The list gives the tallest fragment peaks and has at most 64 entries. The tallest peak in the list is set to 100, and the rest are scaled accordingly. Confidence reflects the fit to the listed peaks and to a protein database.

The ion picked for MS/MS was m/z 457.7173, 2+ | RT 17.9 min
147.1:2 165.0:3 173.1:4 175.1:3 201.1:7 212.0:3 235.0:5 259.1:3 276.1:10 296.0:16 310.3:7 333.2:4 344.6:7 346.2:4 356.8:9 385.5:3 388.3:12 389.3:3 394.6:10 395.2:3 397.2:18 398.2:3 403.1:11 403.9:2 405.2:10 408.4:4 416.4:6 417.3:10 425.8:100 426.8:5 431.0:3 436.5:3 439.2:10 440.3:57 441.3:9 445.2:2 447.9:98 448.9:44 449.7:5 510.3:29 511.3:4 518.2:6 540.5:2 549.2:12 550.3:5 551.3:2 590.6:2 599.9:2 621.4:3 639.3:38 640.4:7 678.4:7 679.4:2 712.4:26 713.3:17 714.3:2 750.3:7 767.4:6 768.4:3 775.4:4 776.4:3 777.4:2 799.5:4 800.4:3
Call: M[Oxidation]QELSYK - almost certain
Modifications: oxidation on M1
Chemical formula: C39H63N9O14S
Monoisotopic mass: 913.4215 Da
Error: -1.6 ppm
Share of listed intensity explained: 20%
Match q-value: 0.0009
Order not fixed by the main ion series: none
Ion assignments:
147.1 2 y1
165.0 3 none
173.1 4 none
175.1 3 none
201.1 7 none
212.0 3 none
235.0 5 none
259.1 3 b2-NH3
276.1 10 b2
296.0 16 none
310.3 7 y2
333.2 4 none
344.6 7 none
346.2 4 none
356.8 9 none
385.5 3 none
388.3 12 none
389.3 3 none
394.6 10 none
395.2 3 none
397.2 18 y3
398.2 3 y3 13C
403.1 11 none
403.9 2 none
405.2 10 b3
408.4 4 none
416.4 6 none
417.3 10 none
425.8 100 none
426.8 5 none
431.0 3 none
436.5 3 none
439.2 10 none
440.3 57 none
441.3 9 none
445.2 2 none
447.9 98 none
448.9 44 none
449.7 5 none
510.3 29 y4
511.3 4 y4 13C
518.2 6 b4
540.5 2 none
549.2 12 none
550.3 5 none
551.3 2 none
590.6 2 none
599.9 2 none
621.4 3 y5-H2O
639.3 38 y5
640.4 7 y5 13C
678.4 7 none
679.4 2 none
712.4 26 none
713.3 17 none
714.3 2 none
750.3 7 none
767.4 6 y6
768.4 3 none
775.4 4 none
776.4 3 none
777.4 2 none
799.5 4 none
800.4 3 none

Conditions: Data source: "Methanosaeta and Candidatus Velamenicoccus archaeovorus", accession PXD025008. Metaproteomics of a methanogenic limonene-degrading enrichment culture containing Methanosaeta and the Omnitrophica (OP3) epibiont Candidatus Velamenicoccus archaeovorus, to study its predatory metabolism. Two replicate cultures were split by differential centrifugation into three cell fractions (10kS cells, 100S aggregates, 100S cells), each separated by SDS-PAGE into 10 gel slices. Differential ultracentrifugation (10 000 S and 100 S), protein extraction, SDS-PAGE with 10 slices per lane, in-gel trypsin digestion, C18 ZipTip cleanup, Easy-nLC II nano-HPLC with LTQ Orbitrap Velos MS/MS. Sample conditions: run type: fraction series; organism: Methanosaeta and Candidatus Velamenicoccus archaeovorus (enrichment culture); material: cells; medium: methanogenic medium with limonene as carbon source; extract: 10 000 S pellet (10kS cells); fraction: gel slice 01. Enzymatic digestion was performed using trypsin. Acquisition: CID on LTQ Orbitrap Velos. Expect fragment mass errors of up to 0.5 m/z.